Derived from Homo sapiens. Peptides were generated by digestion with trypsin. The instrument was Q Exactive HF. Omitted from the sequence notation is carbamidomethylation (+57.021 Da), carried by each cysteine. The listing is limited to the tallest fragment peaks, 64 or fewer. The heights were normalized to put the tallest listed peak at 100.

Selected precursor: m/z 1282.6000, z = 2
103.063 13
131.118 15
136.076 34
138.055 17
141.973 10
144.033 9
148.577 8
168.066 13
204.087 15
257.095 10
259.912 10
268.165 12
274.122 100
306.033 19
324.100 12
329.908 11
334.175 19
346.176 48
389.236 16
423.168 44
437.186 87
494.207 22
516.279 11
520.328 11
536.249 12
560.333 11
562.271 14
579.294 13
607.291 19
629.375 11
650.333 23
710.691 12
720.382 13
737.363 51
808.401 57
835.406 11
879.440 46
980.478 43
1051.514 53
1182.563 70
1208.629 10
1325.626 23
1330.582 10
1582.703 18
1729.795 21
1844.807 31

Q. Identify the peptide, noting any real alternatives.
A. LCYVALDFEQE(+14.02)MATAASSSSLEK
Certainty: probable
Competing matches: none in contention

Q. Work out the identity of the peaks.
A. 136.076: Imm-Y | 274.122: b2 | 324.100: internal CY | 334.175: internal YVA | 389.236: y3 | 423.168: internal CYV | 437.186: b3 | 494.207: internal CYVA | 536.249: b4 | 579.294: a5 | 607.291: b5 | 650.333: y6 | 720.382: b6 | 737.363: y7 | 808.401: y8 | 835.406: b7 | 879.440: y9 | 980.478: y10 | 1051.514: y11 | 1182.563: y12 | 1325.626: y13 | 1582.703: y15 | 1729.795: y16 | 1844.807: y17

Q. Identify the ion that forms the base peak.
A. m/z 274.122 is b2: the first 2 residues (LC), charge 1+.

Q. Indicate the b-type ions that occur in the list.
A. b2, b3, b4, b5, b6 and b7.

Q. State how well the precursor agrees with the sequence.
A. That is an error of +1.3 ppm, since the calculated m/z is 1282.5984.